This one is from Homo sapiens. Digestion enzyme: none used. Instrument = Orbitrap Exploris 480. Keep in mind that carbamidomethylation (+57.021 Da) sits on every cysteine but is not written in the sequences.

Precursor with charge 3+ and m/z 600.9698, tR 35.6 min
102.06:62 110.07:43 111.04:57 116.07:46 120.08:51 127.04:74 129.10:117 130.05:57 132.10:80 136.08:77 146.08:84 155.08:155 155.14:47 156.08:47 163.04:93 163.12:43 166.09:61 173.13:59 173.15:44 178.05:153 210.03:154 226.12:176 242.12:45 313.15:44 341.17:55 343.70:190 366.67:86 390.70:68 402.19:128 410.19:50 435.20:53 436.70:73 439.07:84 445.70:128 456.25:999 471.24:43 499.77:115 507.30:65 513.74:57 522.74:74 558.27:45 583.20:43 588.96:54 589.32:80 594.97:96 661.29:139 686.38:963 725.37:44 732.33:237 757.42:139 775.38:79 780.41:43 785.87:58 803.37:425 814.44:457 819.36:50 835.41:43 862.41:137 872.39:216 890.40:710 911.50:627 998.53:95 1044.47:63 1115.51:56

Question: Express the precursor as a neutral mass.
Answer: It is 1799.888 Da, since (m/z − 1.00728) × 3 gives that value.

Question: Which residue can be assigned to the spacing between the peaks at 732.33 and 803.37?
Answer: The two peaks differ by 71.04; this matches alanine (A), residue mass 71.04.

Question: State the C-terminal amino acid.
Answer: L/I = leucine or isoleucine.

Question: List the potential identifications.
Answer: YRDPEAASPGAPSRDVL (99%)

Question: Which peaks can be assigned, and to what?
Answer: {"E immonium": 102.06, "y1": 132.10, "Y immonium": 136.08, "int(PG)": 155.08, "int(PGA)": 226.12, "int(SPG)": 242.12, "y6(2+)": 343.70, "b6(2+)": 366.67, "b7(2+)": 402.19, "b3": 435.20, "b8-H2O(2+)": 436.70, "b8(2+)": 445.70, "y9(2+)": 456.25, "y10(2+)": 499.77, "b10-H2O(2+)": 513.74, "b10(2+)": 522.74, "parent-H2O(3+)": 594.97, "b5": 661.29, "y6": 686.38, "b6": 732.33, "y7": 757.42, "a7": 775.38, "b15(2+)": 785.87, "b7": 803.37, "y8": 814.44, "a8": 862.41, "b8-H2O": 872.39, "b8": 890.40, "y9": 911.50, "y10": 998.53, "b10": 1044.47, "b11": 1115.51}

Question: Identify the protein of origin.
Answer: Synaptotagmin-7 (SYT7, O43581), residues 2 to 18.

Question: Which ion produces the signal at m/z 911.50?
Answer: Identity of m/z 911.50: y9 - the last 9 residues (PGAPSRDVL), charge 1+.